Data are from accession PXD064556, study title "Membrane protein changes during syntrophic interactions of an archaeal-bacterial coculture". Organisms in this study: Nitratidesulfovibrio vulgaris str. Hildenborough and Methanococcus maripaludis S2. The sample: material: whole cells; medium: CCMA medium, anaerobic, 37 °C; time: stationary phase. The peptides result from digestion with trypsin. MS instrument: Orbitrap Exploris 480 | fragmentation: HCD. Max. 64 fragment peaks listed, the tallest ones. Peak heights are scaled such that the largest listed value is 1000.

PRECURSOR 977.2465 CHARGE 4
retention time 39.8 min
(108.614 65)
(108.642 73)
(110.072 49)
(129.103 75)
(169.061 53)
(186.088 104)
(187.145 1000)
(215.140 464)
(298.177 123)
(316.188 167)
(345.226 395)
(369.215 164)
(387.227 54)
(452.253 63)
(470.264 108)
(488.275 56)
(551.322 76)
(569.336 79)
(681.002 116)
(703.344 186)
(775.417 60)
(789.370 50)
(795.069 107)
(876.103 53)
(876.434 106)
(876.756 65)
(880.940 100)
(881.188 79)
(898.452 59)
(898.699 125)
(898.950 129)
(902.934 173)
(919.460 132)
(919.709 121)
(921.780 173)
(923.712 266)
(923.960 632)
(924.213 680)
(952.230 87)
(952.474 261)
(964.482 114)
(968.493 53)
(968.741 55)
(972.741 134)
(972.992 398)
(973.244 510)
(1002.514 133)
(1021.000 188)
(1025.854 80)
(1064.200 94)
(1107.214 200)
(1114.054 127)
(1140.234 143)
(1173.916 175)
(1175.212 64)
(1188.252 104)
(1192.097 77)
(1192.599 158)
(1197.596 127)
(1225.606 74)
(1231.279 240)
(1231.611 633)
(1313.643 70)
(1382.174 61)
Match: TLTATVEDAIKHGADGVSVHVNLGDETERDMLADLGR
Confidence: 99%
Competing matches: -
Mods: none | Chemical formula: C163H269N49O60S | Precursor mass error: +8.8 ppm | Explained intensity: 86% | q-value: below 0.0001 | Stretches of unproven order: T1-L2, A9-I10, G13-D15, G16-V17, S18-V19, N22-L23, G24-D25, E26-D30, M31-D34, G36-R37
Ion assignments: 345.226 y3, 775.417 y7, 703.344 y12++, 789.370 y14++, 902.934 y16++, 952.474 y17++, 1021.000 y18++, 681.002 y18+++, 1114.054 y20++, 1192.097 y22++, 795.069 y22+++, 1313.643 y25++, 876.103 y25+++, 1382.174 y26++, 921.780 y26+++, 964.482 y27+++, 1025.854 y29+++, 1064.200 y30+++, 1107.214 y31+++, 1140.234 y32+++, 1173.916 y33+++, 1197.596 y34+++, 898.452 y34++++, 1231.279 y35+++, 923.712 y35++++, 215.140 b2, 316.188 b3, 387.227 b4, 488.275 b5, 1225.606 b35+++, 298.177 b3-H2O, 369.215 b4-H2O, 470.264 b5-H2O, 569.336 b6-H2O, 187.145 a2, 972.741 precursor-H2O++++, 972.992 precursor-NH3++++, 110.072 immonium H, 876.434 y25+++ isotope, 898.699 y34++++ isotope, 898.950 y34++++ 2nd isotope, 923.960 y35++++ isotope, 924.213 y35++++ 2nd isotope, 973.244 precursor-NH3++++ isotope, 1192.599 y22++ isotope, 1231.611 y35+++ isotope